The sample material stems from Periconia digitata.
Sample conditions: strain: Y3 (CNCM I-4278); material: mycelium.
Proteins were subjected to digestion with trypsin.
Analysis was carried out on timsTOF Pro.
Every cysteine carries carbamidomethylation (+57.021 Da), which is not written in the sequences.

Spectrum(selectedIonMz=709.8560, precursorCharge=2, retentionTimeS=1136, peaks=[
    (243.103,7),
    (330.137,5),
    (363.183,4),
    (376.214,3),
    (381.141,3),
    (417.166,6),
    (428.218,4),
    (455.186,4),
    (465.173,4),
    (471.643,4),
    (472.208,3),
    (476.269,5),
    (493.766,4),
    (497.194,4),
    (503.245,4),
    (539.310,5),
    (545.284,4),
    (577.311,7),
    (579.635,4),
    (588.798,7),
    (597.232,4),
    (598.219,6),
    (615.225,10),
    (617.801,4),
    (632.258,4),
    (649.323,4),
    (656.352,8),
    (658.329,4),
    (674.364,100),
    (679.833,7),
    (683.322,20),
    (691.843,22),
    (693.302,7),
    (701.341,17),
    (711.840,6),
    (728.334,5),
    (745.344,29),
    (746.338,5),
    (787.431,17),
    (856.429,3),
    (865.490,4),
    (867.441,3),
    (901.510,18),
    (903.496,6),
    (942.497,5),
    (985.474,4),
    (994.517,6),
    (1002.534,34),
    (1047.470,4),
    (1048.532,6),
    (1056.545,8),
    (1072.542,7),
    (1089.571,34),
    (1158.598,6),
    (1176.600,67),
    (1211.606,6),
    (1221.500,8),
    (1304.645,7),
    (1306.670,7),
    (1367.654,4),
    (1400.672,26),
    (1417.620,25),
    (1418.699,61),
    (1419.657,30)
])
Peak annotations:
- 243.10: b3
- 330.14: b4
- 363.18: y3
- 417.17: b5
- 476.27: y4
- 545.28: y10++
- 577.31: y5
- 588.80: y11++
- 615.23: b7-NH3
- 632.26: b7
- 656.35: y6-H2O
- 674.36: y6
- 701.34: prec-NH3++
- 728.33: b8-NH3
- 745.34: b8
- 901.51: y8
- 1002.53: y9
- 1056.55: b11
- 1072.54: y10-NH3
- 1089.57: y10
- 1158.60: y11-H2O
- 1176.60: y11
- 1304.65: y13
- 1418.70: prec
Candidates, best first: {"NGASSTNLPTIDTK": "secure"}
Molecular formula: C58H99N17O24; Calculated monoisotopic mass: 1417.7049 Da; Explained intensity: 61%; Cleavages seen: 10 of 13; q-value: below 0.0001; From protein: non-specific serine/threonine protein kinase (PDIGIT_LOCUS908, A0A9W4U2N4); Location: 408-421; Organism: Periconia digitata; Residues whose order the peaks leave open: G2-A3, D12-K14